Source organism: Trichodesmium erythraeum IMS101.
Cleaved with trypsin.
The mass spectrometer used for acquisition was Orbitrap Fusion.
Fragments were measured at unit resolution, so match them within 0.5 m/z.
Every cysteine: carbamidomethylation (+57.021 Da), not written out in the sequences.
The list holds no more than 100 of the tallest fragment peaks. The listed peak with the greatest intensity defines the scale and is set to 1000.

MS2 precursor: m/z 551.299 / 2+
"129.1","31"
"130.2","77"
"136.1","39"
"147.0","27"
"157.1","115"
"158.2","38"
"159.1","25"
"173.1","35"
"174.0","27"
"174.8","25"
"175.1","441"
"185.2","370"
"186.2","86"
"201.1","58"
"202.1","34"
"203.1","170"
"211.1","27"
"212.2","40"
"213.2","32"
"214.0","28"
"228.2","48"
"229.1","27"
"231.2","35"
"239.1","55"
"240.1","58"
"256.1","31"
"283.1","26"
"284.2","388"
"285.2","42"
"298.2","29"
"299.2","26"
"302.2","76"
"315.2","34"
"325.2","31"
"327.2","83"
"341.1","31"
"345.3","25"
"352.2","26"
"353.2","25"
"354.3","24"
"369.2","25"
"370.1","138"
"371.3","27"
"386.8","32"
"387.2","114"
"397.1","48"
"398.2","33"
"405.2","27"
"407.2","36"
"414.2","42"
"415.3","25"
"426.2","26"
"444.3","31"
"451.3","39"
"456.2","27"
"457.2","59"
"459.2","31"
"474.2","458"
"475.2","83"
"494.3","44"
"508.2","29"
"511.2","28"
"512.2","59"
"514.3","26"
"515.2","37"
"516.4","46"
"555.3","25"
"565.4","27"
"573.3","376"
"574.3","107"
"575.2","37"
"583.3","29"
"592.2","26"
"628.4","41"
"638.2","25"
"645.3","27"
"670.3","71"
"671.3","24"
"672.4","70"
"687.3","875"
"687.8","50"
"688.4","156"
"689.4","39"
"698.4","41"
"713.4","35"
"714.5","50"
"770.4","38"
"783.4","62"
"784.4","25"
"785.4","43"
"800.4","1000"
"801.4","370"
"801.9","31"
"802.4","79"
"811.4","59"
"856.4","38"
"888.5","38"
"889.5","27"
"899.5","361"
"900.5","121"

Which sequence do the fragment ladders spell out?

A precursor at m/z 551.299 with charge 2+ means a neutral mass of 1100.583 Da.

y ladder (C-terminus first), start = water + proton (19.018):
y ion 387.2: +368.2 = an unresolved gap
y ion 474.2: +87.0 = S
y ion 573.3: +99.1 = V
y ion 687.3: +114.0 = N
y ion 800.4: +113.1 = L/I
y ion 899.5: +99.1 = V
MH+ minus the last y ion: 202.1 = possibly A + M, or D + S, or T + T

The b ladder begins at 1.007 (a proton) and is read from the N-terminus:
b2 203.1: +202.1 = possibly A + M, or D + S, or T + T
b3 302.2: +99.1 = V
b ion 628.4: +326.2 = maybe Y + Y

Together the steps give [202.1 Da]VLNVS[368.2 Da], with each open stretch written as its mass. L is written for L/I.

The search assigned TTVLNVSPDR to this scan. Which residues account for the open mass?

- TT: calculated 202.095, observed 202.1
- PDR: calculated 368.181, observed 368.2
Whole peptide: calculated 1100.583 Da, measured 1100.583.

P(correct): 0.99
Assignments: 157.1 = y1-18 | 175.1 = y1 or a2 | 185.2 = b2-18 | 203.1 = b2 | 284.2 = b3-18 | 302.2 = b3 | 369.2 = y3-18 | 370.1 = y3-17 | 371.3 = y3-17 isotope | 387.2 = y3 | 456.2 = y4-18 | 457.2 = y4-17 | 474.2 = y4 | 475.2 = y4 isotope | 555.3 = y5-18 | 573.3 = y5 | 574.3 = y5 isotope | 628.4 = b6 | 670.3 = y6-17 | 671.3 = y6-17 isotope | 687.3 = y6 | 698.4 = b7-17 | 783.4 = y7-17 | 800.4 = y7 | 801.4 = y7 isotope | 899.5 = y8 | 900.5 = y8 isotope